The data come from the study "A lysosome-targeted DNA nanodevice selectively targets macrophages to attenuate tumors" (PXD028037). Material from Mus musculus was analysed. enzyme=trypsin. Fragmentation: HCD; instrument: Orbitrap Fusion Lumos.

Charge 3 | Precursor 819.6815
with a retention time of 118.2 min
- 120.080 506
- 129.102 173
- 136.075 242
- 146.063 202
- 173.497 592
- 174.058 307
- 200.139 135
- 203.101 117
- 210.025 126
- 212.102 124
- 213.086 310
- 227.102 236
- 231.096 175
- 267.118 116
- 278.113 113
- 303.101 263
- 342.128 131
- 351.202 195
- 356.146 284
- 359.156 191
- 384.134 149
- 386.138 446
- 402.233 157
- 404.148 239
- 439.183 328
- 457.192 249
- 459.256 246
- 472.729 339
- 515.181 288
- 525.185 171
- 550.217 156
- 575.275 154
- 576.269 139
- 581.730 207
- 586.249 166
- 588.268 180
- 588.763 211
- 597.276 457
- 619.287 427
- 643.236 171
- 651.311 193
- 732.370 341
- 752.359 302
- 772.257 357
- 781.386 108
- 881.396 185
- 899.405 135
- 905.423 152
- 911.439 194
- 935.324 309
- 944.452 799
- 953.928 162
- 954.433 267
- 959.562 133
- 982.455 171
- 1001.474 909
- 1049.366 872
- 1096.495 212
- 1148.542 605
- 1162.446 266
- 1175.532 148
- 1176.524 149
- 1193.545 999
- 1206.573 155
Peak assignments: 1001.474 y10, 1049.366 b9, 944.452 y9, 1148.542 y11, 120.080 imm(F), 619.287 y6, 772.257 b7, 732.370 y7, 472.729 y9^2, 213.086 int(PD), 935.324 b8, 1162.446 b10, 459.256 y5, 136.075 imm(Y), 581.730 b10^2, 129.102 y1-H2O, 525.185 b9^2, 402.233 y4, 384.134 b3, 212.102 int(GPG), 278.113 int(YN)
Proposed peptide: DMHGDSEYNIM(ox)FGPDIC(cam)GPGTK
Chance of being right: 0.90
Could also be: -
Formula: C103H153N27O37S3
Calculated mass: 2456.0083 Da
Precursor mass error: +5.9 ppm
Explained intensity: 43%
Cleavages seen: 12 of 21
From protein: Calreticulin (Calr, P14211)
Organism: Mus musculus